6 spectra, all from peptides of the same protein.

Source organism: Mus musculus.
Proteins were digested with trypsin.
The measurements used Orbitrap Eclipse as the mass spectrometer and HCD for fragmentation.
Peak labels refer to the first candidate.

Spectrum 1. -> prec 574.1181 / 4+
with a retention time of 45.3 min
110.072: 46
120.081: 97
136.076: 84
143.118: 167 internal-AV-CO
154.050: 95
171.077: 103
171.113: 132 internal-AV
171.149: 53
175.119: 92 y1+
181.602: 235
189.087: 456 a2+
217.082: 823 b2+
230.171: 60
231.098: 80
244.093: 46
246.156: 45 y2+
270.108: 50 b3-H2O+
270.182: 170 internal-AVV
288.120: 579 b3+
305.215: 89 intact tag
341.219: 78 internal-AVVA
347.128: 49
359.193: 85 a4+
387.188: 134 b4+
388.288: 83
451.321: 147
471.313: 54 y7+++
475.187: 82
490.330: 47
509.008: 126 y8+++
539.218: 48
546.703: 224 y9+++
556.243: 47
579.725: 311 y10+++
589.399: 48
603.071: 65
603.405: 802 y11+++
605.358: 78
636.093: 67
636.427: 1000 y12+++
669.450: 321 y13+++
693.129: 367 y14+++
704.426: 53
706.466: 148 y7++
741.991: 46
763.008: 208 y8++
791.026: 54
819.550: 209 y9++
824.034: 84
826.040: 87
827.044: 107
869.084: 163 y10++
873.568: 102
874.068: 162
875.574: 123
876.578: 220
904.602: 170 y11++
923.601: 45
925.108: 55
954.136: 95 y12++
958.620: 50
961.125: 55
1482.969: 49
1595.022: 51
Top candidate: SEAVVAVLLTK[+304.2071]K[+304.2071]SLAR
How sure: near certain

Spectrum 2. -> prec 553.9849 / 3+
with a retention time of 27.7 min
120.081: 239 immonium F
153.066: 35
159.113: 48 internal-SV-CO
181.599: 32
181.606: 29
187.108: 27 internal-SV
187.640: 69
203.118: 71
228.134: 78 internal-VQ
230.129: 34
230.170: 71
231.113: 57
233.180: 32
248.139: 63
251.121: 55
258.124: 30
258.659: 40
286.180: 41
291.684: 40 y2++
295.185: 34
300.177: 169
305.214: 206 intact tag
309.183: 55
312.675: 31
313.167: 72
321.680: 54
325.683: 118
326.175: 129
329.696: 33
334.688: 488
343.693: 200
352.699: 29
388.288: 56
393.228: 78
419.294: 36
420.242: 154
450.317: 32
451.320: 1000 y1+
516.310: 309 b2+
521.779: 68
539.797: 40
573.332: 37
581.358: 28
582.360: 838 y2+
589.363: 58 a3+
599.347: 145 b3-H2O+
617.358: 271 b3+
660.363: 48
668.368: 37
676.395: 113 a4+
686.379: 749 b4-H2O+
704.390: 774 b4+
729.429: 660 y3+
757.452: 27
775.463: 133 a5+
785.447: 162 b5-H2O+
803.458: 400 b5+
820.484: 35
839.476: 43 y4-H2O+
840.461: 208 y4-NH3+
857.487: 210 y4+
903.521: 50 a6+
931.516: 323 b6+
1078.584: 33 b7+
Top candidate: [+304.2071]-PNTSVQFMK[+304.2071]
How sure: near certain

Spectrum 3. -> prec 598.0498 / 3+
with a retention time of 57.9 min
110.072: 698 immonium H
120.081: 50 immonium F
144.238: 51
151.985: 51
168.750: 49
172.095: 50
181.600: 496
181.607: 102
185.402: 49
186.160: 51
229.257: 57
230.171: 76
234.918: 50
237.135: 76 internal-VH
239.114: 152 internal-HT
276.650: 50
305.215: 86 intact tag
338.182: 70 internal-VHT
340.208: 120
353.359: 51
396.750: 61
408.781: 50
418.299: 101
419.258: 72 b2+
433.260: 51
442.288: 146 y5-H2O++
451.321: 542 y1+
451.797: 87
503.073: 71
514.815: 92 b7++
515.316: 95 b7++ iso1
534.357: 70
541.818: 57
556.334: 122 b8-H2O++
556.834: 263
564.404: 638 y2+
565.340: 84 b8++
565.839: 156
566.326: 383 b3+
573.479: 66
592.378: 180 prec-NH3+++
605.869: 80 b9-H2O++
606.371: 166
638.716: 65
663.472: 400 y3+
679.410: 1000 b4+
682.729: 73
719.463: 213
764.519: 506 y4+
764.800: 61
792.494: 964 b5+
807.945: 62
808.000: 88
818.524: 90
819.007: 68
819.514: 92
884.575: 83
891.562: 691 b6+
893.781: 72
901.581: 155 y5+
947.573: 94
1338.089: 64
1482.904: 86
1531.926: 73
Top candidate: [+304.2071]-GGFLLVHTVLK[+304.2071]
How sure: near certain

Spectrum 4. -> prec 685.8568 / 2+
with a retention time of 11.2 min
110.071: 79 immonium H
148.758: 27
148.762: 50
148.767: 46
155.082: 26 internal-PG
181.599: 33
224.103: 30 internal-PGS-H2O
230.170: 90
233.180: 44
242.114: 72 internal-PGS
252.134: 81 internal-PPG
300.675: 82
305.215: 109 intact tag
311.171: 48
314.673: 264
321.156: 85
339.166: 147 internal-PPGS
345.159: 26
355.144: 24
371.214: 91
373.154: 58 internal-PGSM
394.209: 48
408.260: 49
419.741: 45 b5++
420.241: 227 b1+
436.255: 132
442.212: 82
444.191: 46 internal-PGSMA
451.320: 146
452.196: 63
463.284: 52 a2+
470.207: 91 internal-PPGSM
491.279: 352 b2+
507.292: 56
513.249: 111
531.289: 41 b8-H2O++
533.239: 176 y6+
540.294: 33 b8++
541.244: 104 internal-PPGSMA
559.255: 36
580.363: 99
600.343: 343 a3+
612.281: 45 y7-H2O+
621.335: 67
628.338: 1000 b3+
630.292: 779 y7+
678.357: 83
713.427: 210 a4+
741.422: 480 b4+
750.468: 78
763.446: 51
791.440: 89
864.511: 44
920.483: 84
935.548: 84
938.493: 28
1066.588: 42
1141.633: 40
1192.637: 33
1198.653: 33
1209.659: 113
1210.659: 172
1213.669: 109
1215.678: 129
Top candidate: [+304.2071]-DAHLPPGSMAA
How sure: near certain

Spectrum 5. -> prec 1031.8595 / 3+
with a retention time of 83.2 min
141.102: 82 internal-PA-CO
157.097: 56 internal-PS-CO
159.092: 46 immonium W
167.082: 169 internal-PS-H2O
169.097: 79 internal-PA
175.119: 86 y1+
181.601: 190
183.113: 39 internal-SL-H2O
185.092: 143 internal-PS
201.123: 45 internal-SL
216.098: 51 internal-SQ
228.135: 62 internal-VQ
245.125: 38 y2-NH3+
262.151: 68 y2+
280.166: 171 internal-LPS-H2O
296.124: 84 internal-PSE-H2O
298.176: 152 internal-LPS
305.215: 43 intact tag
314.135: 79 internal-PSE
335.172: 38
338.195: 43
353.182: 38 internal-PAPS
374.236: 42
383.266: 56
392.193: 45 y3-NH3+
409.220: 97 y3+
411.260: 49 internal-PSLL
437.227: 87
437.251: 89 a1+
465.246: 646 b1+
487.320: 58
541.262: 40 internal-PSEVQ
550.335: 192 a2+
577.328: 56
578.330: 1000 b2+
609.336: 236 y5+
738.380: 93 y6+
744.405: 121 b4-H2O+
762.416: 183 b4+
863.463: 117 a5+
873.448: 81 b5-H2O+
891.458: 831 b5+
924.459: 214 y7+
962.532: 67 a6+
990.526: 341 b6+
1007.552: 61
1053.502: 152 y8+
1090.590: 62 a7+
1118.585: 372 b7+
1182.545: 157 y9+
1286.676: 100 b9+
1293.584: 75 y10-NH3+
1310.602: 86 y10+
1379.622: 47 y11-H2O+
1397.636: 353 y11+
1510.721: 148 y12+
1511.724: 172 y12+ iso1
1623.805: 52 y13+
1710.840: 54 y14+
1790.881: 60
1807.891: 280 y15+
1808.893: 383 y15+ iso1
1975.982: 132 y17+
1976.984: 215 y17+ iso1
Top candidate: [+304.2071]-C[+57.0215]LPSEVQPAPSLLSQEEWESLFSR
How sure: near certain

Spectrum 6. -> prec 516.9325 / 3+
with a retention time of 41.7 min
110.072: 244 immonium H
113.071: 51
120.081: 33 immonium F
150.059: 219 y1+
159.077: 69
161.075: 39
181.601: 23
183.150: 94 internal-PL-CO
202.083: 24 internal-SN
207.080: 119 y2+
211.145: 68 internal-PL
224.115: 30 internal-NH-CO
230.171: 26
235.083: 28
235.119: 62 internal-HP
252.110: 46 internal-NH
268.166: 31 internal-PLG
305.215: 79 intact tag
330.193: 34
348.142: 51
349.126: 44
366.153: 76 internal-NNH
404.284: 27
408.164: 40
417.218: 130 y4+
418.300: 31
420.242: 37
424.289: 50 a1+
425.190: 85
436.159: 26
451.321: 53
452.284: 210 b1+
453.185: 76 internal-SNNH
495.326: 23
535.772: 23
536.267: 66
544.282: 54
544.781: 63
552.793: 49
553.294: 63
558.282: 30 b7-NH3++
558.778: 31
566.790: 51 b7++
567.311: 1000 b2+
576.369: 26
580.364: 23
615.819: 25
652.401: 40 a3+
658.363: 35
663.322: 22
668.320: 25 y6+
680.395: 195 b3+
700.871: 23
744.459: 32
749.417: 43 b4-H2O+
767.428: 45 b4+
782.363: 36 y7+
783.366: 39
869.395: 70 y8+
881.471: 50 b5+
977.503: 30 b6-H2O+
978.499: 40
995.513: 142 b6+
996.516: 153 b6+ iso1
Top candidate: [+304.2071]-FDLSNNHPLGM
How sure: near certain

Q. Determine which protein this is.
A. Fatty acid synthase (Fasn, P19096).